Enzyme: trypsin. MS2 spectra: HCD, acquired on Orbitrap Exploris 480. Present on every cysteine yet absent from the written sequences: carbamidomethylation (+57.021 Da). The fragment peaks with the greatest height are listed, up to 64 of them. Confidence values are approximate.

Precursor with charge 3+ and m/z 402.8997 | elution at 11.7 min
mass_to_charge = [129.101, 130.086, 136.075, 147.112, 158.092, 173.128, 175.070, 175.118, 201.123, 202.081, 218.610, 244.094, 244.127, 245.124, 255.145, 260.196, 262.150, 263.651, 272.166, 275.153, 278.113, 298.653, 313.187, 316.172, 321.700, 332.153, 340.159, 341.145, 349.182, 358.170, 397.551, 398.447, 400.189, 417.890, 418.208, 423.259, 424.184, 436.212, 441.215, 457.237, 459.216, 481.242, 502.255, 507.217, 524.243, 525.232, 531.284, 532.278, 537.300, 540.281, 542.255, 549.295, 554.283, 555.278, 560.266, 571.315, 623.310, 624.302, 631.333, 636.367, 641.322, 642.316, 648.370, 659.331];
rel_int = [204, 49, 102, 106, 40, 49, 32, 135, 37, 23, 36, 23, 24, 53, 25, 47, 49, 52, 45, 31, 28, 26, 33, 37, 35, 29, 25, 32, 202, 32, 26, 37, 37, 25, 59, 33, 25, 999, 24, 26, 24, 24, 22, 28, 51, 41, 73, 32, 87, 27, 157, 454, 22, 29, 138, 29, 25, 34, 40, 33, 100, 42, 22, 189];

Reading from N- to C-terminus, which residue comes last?
It is lysine (K).

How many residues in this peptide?
The peptide is 10 residues long.

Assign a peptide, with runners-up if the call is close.
* KKNEAVNYIK | 0.99

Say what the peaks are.
- y1, 147.112
- y2, 260.196
- y3, 423.259
- y4, 537.300
- y5, 636.367
- b2++, 129.101
- b5, 571.315
- y1-NH3, 130.086
- y9-NH3++, 531.284
- Imm-Y, 136.075

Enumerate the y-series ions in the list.
y1, y2, y3, y4 and y5.

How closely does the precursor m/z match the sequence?
Calculation gives m/z 402.8996, hence an error of +0.4 ppm.

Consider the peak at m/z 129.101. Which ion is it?
m/z 129.101 is b2++: the first 2 residues (KK), charge 2+.

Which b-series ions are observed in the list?
b2 and b5.